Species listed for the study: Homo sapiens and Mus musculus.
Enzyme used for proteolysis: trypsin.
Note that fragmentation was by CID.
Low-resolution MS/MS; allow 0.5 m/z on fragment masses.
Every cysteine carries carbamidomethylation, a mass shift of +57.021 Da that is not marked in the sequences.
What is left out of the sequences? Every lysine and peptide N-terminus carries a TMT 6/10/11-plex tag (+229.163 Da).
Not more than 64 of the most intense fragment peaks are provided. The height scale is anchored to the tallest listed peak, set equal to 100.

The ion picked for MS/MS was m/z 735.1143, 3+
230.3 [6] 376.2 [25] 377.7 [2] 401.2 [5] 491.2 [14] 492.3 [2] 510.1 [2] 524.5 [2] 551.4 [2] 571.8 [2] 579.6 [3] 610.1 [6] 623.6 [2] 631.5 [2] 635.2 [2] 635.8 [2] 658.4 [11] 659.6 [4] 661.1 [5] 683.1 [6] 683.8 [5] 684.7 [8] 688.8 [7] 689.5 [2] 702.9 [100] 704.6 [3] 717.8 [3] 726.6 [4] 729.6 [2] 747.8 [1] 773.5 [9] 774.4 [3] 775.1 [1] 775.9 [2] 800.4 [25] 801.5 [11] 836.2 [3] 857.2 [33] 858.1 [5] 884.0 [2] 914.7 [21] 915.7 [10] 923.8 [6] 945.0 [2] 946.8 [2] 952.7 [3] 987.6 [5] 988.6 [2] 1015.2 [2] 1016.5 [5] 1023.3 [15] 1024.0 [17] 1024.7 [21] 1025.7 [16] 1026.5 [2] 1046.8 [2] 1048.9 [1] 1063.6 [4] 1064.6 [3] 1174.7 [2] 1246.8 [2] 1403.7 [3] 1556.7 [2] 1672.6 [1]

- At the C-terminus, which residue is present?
  Lysine, written K.

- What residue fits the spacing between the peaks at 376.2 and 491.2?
  Delta = 115.0; match: aspartate (D) (residue mass 115.0).

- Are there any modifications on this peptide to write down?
  No, there is none to report.

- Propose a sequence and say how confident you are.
  AKPQYKPPDDK, secure

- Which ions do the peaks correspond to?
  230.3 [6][unknown] 376.2 [25][y(1)] 377.7 [2][unknown] 401.2 [5][y(5)^2] 491.2 [14][y(2)] 492.3 [2][y(2) isotope] 510.1 [2][unknown] 524.5 [2][unknown] 551.4 [2][unknown] 571.8 [2][unknown] 579.6 [3][y(6)^2] 610.1 [6][unknown] 623.6 [2][unknown] 631.5 [2][unknown] 635.2 [2][unknown] 635.8 [2][unknown] 658.4 [11][b(2)] 659.6 [4][b(2) isotope] 661.1 [5][y(7)^2] 683.1 [6][unknown] 683.8 [5][unknown] 684.7 [8][unknown] 688.8 [7][unknown] 689.5 [2][unknown] 702.9 [100][b(6)^2] 704.6 [3][unknown] 717.8 [3][unknown] 726.6 [4][unknown] 729.6 [2][unknown] 747.8 [1][unknown] 773.5 [9][y(9)^2] 774.4 [3][unknown] 775.1 [1][unknown] 775.9 [2][unknown] 800.4 [25][y(5)] 801.5 [11][y(5) isotope] 836.2 [3][unknown] 857.2 [33][b(9)^2] 858.1 [5][unknown] 884.0 [2][unknown] 914.7 [21][b(10)^2] 915.7 [10][unknown] 923.8 [6][unknown] 945.0 [2][unknown] 946.8 [2][unknown] 952.7 [3][unknown] 987.6 [5][unknown] 988.6 [2][unknown] 1015.2 [2][unknown] 1016.5 [5][unknown] 1023.3 [15][unknown] 1024.0 [17][unknown] 1024.7 [21][unknown] 1025.7 [16][unknown] 1026.5 [2][unknown] 1046.8 [2][unknown] 1048.9 [1][unknown] 1063.6 [4][unknown] 1064.6 [3][unknown] 1174.7 [2][unknown] 1246.8 [2][unknown] 1403.7 [3][b(6)] 1556.7 [2][unknown] 1672.6 [1][unknown]

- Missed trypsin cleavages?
  None present.